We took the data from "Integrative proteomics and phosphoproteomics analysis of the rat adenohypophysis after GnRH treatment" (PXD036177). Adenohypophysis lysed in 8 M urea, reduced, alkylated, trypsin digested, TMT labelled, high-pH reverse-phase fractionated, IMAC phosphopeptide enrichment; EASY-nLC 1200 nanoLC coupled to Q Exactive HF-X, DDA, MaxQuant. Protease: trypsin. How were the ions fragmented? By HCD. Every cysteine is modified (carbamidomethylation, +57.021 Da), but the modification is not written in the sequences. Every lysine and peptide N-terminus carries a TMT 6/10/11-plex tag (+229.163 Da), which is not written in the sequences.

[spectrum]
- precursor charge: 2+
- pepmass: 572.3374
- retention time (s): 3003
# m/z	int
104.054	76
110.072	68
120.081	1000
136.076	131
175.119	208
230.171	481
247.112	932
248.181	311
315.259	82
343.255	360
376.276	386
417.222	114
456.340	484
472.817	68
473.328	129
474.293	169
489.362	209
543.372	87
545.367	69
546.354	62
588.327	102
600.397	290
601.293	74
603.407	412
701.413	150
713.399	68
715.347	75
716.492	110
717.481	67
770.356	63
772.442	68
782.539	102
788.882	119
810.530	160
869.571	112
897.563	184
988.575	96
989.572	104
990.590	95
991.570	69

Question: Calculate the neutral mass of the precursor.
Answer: Taking the proton mass 1.00728 off the m/z and then multiplying by 2 gives 1142.660 Da.

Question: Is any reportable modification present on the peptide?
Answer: No.

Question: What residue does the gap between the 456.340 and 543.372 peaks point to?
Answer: The interval measures 87.032 and matches serine (S), residue mass 87.032.

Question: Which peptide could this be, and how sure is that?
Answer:
1. LISGPLSPM: 0.99

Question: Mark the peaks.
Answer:
ion	m/z
imm M	104.054
whole tag	230.171
y2	247.112
a1	315.259
b1	343.255
b2	456.340
b3	543.372
b4	600.397
a6	782.539
b6	810.530
a7	869.571
b7	897.563

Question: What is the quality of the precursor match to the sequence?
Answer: The calculated m/z is 572.3359, so the error is +2.6 ppm.

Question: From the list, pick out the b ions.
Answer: b1, b2, b3, b4, b6 and b7.

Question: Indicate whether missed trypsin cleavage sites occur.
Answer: It has none.

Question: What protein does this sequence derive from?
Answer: Protein PRRC2A (Prrc2a, Q6MG48), residues 1216 to 1224; it is shared, with other genes numbering 1.